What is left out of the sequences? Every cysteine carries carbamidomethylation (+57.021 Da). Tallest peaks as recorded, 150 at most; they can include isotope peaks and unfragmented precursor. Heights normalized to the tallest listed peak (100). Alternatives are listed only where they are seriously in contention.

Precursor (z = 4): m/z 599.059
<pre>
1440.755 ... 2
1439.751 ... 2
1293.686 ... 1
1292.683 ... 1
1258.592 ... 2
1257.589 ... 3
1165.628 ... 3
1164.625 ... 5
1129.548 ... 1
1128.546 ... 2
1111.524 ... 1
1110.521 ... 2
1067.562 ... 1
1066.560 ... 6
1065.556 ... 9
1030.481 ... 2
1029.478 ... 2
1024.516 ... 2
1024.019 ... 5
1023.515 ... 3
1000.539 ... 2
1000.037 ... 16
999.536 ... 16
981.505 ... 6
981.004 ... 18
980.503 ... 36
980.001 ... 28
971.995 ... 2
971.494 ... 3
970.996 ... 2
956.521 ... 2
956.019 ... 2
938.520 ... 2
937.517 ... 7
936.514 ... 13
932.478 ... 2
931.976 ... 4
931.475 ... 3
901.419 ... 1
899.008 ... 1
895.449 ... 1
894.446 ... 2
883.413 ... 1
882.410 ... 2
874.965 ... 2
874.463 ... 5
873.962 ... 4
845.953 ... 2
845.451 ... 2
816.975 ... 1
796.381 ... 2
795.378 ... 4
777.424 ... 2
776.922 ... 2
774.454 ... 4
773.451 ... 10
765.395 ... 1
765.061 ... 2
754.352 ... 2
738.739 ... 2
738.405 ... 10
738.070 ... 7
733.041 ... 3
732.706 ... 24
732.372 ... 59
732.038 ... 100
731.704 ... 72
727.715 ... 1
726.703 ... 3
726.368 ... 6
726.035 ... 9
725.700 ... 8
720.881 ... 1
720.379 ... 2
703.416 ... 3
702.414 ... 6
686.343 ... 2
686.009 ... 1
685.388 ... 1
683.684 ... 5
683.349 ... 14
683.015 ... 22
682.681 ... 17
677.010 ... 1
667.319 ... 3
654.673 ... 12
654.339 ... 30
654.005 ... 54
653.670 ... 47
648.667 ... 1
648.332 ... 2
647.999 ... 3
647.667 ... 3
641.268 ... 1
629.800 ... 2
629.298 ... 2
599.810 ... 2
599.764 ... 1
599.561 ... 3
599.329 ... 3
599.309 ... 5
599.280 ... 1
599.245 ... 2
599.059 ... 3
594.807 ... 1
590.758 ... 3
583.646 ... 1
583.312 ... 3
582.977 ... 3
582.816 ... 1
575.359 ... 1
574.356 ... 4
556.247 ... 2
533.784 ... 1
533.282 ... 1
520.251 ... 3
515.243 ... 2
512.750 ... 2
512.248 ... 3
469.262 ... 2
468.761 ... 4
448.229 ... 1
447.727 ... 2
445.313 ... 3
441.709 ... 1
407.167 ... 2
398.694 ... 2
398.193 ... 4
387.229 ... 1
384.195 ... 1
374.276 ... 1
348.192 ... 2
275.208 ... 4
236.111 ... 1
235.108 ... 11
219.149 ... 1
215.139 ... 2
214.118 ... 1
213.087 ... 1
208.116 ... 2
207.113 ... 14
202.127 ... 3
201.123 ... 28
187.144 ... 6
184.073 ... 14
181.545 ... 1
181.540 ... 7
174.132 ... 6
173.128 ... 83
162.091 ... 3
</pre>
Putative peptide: TVFSPDGHLFQVEYAQEAVKK - 0.99
PTMs: none
Backbone bonds with an ion: 18 of 20
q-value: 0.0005
Peptide ends: one end was not made by the enzyme
Peak annotations:
a2 173.13
a2 isotope 174.13
b2 201.12
b2 isotope 202.13
internal FS-CO 207.11
internal FS-CO isotope 208.12
internal PD 213.09
internal FS 235.11
internal FS isotope 236.11
y2 275.21
b3 348.19
y3 374.28
y7^2 387.23
internal PDGH 407.17
y4 445.31
y8^2 468.76
y8^2 isotope 469.26
internal PDGHL 520.25
y9^2 533.28
y9^2 isotope 533.78
y5 574.36
y5 isotope 575.36
y10^2 582.82
y15^3 582.98
y15^3 isotope 583.31
y15^3 2nd isotope 583.65
prec-NH3^4 594.81
prec^4 599.06
prec^4 isotope 599.31
prec^4 2nd isotope 599.56
prec^4 3rd isotope 599.81
b6-H2O 629.30
y17^3 653.67
y17^3 isotope 654.01
y17^3 2nd isotope 654.34
y17^3 3rd isotope 654.67
internal PDGHLF 667.32
y18^3 682.68
y18^3 isotope 683.02
y18^3 2nd isotope 683.35
y18^3 3rd isotope 683.68
y6-NH3 685.39
y6 702.41
y6 isotope 703.42
y12^2 720.38
y12^2 isotope 720.88
y19^3 731.70
y19^3 isotope 732.04
y19^3 2nd isotope 732.37
y19^3 3rd isotope 732.71
y7 773.45
y7 isotope 774.45
y13^2 776.92
y13^2 isotope 777.42
y14^2 845.45
y14^2 isotope 845.95
y15^2 873.96
y15^2 isotope 874.46
y15^2 2nd isotope 874.97
y16^2 931.48
y16^2 isotope 931.98
y16^2 2nd isotope 932.48
y8 936.51
y8 isotope 937.52
y8 2nd isotope 938.52
y17-H2O^2 971.00
y17-H2O^2 isotope 971.49
y17-H2O^2 2nd isotope 972.00
y17^2 980.00
y17^2 isotope 980.50
y17^2 2nd isotope 981.00
y17^2 3rd isotope 981.51
y18^2 1023.52
y18^2 isotope 1024.02
y18^2 2nd isotope 1024.52
y9 1065.56
y9 isotope 1066.56
y9 2nd isotope 1067.56
y10 1164.63
y10 isotope 1165.63
y11 1292.68
y11 isotope 1293.69
y12 1439.75
y12 isotope 1440.76

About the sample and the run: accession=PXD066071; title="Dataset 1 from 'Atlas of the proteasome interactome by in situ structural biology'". Organism: Homo sapiens. The sample: treatment: in situ SDA crosslinking with UV; fraction: SEC fraction 6. The proteins had been digested by trypsin. MS used: Orbitrap Eclipse.